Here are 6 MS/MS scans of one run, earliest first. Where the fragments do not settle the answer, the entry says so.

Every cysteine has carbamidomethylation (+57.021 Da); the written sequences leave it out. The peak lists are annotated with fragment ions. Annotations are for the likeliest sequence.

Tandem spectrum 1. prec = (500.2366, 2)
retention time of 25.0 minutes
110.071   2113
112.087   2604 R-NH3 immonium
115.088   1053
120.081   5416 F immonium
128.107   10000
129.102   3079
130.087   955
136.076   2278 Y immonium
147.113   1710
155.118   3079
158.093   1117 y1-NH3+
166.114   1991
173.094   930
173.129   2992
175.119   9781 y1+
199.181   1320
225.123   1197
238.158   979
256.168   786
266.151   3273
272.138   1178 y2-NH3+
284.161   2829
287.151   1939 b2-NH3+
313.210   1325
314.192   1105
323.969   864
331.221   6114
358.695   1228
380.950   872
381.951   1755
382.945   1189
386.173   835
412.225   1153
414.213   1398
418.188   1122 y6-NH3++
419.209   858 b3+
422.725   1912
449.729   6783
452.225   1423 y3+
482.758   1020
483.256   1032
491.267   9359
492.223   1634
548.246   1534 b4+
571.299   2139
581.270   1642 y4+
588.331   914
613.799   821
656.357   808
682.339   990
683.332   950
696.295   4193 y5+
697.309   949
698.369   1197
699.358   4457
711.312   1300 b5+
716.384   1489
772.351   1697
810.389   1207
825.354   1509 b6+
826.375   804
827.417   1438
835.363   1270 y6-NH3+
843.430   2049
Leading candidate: FRDEYNR (prob. 0.99)
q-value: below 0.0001

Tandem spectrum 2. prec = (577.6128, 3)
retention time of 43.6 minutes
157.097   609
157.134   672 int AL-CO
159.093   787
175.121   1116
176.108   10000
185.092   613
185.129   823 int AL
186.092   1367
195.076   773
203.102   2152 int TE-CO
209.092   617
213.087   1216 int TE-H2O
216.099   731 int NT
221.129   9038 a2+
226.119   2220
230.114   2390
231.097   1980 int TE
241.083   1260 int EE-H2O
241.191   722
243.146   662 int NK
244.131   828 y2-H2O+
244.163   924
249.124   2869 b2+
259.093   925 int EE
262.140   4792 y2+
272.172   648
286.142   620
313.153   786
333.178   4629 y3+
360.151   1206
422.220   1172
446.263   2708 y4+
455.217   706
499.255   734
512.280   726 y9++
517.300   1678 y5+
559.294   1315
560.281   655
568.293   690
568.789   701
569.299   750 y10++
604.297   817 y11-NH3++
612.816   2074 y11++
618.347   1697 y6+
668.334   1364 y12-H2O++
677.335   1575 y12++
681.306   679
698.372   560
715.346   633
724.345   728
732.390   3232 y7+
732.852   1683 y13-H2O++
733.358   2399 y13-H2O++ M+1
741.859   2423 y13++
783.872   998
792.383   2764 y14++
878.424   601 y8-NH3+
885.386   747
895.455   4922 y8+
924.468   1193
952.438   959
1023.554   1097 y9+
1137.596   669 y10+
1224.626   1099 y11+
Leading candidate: FTEESNKYNTALADK (prob. 0.99)
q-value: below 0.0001

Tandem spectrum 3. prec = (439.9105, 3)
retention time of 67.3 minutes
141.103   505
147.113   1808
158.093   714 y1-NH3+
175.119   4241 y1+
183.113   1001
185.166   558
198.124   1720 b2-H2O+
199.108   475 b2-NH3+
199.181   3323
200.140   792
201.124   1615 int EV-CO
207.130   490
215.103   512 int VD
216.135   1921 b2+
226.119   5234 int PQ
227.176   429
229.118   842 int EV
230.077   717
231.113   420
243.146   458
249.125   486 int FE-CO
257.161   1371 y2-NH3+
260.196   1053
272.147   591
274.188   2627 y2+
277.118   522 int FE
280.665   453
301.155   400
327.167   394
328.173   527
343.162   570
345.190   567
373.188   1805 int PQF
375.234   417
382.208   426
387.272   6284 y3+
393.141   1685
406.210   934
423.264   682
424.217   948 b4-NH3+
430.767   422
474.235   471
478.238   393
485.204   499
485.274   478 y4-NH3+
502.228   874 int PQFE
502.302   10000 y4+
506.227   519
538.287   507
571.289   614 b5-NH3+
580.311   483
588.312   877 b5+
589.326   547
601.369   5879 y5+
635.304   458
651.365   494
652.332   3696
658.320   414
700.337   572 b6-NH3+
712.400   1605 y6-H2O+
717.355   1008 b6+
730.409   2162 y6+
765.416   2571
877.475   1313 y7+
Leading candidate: SKPQFEVDLVR (prob. 0.98)
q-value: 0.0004

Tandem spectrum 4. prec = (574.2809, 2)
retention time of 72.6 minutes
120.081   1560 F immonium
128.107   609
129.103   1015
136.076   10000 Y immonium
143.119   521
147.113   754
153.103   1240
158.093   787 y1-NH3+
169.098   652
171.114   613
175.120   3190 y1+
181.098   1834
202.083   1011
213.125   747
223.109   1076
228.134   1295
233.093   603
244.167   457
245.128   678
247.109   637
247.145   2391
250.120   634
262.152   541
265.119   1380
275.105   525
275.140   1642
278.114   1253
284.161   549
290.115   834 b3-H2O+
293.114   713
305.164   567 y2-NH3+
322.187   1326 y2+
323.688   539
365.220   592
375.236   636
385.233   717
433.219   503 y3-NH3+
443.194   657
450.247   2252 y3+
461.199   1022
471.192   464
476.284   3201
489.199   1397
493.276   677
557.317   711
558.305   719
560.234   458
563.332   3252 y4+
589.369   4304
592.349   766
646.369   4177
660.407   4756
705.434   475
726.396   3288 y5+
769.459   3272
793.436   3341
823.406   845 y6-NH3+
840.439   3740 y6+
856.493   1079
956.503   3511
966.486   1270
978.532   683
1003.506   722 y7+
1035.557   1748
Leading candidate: GSYNYLQFR (prob. 0.99)
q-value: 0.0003

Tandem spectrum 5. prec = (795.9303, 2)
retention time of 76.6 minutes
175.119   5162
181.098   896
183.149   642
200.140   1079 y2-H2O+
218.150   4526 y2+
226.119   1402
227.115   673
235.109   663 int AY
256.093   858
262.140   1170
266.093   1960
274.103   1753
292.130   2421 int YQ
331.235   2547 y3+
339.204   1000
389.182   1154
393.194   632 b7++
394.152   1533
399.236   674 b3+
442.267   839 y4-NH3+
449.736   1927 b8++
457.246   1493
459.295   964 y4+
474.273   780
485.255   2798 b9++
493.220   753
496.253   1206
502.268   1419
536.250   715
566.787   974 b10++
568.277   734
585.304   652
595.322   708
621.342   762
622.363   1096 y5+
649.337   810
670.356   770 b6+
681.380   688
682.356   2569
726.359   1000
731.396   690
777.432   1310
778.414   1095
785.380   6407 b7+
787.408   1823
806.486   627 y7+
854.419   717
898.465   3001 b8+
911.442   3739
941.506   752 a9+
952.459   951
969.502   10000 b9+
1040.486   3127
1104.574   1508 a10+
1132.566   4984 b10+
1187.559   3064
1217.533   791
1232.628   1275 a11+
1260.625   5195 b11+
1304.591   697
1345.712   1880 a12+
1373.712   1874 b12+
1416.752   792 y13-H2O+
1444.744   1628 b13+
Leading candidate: RIEAAEDIAYQLAK (prob. 0.99)
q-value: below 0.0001

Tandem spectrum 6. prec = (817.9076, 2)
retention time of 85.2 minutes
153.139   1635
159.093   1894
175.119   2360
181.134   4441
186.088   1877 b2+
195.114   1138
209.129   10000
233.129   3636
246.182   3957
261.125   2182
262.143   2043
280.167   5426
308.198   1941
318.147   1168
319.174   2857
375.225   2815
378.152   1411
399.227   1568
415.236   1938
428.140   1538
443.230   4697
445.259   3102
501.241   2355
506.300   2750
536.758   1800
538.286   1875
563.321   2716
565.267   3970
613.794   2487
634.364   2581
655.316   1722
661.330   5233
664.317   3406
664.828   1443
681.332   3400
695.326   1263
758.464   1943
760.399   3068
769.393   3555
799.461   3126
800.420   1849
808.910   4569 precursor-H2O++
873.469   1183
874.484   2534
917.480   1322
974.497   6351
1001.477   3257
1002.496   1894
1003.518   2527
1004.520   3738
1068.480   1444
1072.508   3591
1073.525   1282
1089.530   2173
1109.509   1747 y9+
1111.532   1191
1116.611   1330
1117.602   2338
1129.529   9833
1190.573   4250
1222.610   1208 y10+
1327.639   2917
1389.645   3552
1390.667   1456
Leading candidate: NANLIDEQNLFESK (prob. 0.60) / anything else (prob. 0.40)

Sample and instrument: Sample from Bombyx mori. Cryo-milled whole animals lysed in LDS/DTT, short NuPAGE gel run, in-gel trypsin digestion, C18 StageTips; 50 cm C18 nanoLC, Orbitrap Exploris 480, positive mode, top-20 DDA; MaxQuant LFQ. Recorded for this sample: material: whole animal; time: pupa, day 3 post-pupation; stage: pupa. Digestion of the proteins employed trypsin. MS2 spectra: HCD, acquired on Orbitrap Exploris 480.